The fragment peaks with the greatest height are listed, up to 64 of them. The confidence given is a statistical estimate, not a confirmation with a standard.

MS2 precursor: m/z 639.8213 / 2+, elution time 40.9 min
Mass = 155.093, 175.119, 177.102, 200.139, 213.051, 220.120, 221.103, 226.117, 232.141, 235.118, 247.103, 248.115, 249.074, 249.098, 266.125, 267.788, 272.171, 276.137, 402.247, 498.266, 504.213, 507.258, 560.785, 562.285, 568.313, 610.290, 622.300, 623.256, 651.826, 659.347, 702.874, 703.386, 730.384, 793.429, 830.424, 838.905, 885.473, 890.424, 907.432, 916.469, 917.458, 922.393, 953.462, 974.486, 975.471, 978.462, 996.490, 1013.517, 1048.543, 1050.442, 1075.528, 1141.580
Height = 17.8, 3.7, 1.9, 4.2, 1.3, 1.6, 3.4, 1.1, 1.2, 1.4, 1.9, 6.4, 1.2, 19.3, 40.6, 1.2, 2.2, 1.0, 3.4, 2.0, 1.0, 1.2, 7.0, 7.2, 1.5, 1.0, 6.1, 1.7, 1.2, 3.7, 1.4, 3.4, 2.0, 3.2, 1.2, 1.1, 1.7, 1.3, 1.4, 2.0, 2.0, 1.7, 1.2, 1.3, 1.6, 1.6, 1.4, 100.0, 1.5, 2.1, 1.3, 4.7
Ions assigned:
175.119: y(1) +R
232.141: y(2) +G
402.247: y(4) +AV
659.347: y(6) +QE
730.384: y(7) +A
916.469: y(8) +W
1013.517: y(9) +P
507.258: y(9)++
1141.580: y(10) +Q
266.125: b(2) +HQ
996.490: y(9)-NH3
562.285: y(10)-H2O++
248.115: b(2)-H2O
249.098: b(2)-NH3
226.117: int QP
Best hit: HQPWAQEAVGR (firm)
Theoretical neutral mass: 1277.6265 Da; Mass error: +1.2 ppm; Cleavages seen: 8 of 10; Protein: SWI/SNF-related matrix-associated actin-dependent regulator of chromatin subfamily D member 2 (SMARCD2, Q92925); Residues: 499-509; Residues the ladder does not order: Q6-E7, A8-V9

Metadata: Origin (species): Homo sapiens. Recorded for this sample: strain: NB4; material: cells; medium: RPMI-1640; method: label-free nanoLC-MS/MS, Q Exactive, Top10 HCD. These are HCD spectra.